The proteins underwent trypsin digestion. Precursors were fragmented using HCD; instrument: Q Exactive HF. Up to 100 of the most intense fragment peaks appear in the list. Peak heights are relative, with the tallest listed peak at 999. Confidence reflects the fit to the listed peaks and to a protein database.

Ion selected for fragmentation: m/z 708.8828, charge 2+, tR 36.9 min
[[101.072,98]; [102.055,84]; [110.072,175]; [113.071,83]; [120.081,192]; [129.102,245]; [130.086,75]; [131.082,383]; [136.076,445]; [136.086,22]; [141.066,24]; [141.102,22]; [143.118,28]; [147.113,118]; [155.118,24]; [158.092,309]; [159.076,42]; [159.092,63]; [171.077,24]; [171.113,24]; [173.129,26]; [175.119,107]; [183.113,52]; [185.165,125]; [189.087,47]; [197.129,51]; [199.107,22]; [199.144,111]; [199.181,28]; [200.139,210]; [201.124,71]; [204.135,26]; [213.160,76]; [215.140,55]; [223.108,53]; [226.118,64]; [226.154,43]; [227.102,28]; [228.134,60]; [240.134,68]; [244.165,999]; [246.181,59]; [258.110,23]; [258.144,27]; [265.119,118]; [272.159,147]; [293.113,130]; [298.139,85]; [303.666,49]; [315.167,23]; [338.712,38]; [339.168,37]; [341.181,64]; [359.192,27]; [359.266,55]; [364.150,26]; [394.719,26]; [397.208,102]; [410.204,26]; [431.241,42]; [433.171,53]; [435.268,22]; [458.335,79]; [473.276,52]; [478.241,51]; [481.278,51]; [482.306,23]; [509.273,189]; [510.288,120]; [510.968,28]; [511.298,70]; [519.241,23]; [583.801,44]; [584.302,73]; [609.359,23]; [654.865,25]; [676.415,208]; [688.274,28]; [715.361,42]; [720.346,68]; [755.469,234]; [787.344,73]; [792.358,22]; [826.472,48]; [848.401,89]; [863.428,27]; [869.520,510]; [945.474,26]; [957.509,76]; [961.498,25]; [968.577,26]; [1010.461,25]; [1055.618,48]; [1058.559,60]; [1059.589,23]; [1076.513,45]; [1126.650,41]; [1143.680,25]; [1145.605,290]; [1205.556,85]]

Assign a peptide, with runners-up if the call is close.
  (cam)-TISTSDPAEVLVK (prob. 85%)

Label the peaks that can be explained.
102.055 = immonium E, 129.102 = y1-H2O+, 130.086 = y1-NH3+, 131.082 = a1+, 147.113 = y1+, 159.076 = b1+, 244.165 = a2+, 246.181 = y2+, 272.159 = b2+, 298.139 = int(PAE), 341.181 = b3-H2O+, 359.192 = b3+, 359.266 = y3+, 397.208 = int(PAEV), 458.335 = y4+, 609.359 = int(PAEVLV), 755.469 = y7+, 1058.559 = y10+, 1145.605 = y11+

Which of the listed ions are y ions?
y1, y2, y3, y4, y7, y10 and y11.

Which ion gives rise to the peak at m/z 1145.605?
At m/z 1145.605: y11+, corresponding to the last 11 residues (STSDPAEVLVK), charge 1+.